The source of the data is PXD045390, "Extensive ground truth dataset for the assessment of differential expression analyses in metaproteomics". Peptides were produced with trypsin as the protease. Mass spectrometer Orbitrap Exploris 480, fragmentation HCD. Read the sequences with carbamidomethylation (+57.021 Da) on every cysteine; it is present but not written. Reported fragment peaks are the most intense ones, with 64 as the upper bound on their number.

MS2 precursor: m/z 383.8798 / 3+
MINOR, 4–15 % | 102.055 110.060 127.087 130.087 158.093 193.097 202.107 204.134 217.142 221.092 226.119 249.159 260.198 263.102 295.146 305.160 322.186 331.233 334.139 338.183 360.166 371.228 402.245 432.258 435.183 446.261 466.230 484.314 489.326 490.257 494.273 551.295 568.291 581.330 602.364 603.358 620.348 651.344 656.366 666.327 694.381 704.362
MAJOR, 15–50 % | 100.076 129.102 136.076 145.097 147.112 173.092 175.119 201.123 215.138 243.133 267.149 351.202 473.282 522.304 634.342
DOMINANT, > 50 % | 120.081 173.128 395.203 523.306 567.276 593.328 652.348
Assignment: KLEIN[Deamidated]GVGYR (prob. 0.99)
Chemical formula: C51H84N14O16 | Precursor error: -1.2 ppm | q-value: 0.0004 | Residues whose order the peaks leave open: K1-E3
Peak labels:
E immonium: 102.06
Y immonium: 136.08
y1-NH3: 158.09
y1: 175.12
y2: 338.18
b3: 371.23
y3: 395.20
b4: 484.31
y4: 494.27
y5: 551.30
b5-H2O: 581.33
b6: 656.37
y6: 666.33